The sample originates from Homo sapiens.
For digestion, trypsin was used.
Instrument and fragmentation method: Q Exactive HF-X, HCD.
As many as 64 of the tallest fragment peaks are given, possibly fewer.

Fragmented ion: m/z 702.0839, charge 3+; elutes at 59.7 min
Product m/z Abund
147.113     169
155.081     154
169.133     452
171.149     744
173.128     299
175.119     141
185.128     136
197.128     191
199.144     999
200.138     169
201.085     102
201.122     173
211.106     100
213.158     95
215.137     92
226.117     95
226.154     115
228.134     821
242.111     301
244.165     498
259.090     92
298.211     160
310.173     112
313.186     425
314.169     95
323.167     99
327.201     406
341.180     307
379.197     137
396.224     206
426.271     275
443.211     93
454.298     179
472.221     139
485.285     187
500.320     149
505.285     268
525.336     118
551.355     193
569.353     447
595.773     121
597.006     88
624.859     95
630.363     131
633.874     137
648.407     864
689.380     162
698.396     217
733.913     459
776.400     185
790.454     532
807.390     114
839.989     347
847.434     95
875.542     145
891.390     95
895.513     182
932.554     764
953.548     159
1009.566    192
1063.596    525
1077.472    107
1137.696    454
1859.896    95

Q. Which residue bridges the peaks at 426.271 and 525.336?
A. The difference is 99.065, which corresponds to valine (V), residue mass 99.068.

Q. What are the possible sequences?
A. VVVQVLAEEPEAVLKGAKPK
Confidence: 0.99

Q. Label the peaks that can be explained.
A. 199.144 b2; 171.149 a2; 790.454 y15^2; 244.165 y2; 733.913 y14^2; 1137.696 y11; 569.353 y11^2; 327.201 internal VVQ; 839.989 y16^2; 426.271 b4; 698.396 y13^2; 895.513 y17-NH3^2; 147.113 y1; 689.380 y13-H2O^2; 298.211 b3; 953.548 y18^2; 500.320 y5; 633.874 y12^2; 525.336 b5; 226.154 y2-H2O; 624.859 y12-H2O^2; 314.169 internal LAE; 443.211 internal LAEE
Further peaks fit a co-eluting peptide: SGPVMGGGLPPPPIK (2+, m/z 702.39): 242.111 b3; 341.180 b4; 454.298 y4; 472.221 b5; 551.355 y5; 648.407 y6; 932.554 y10; 1063.596 y11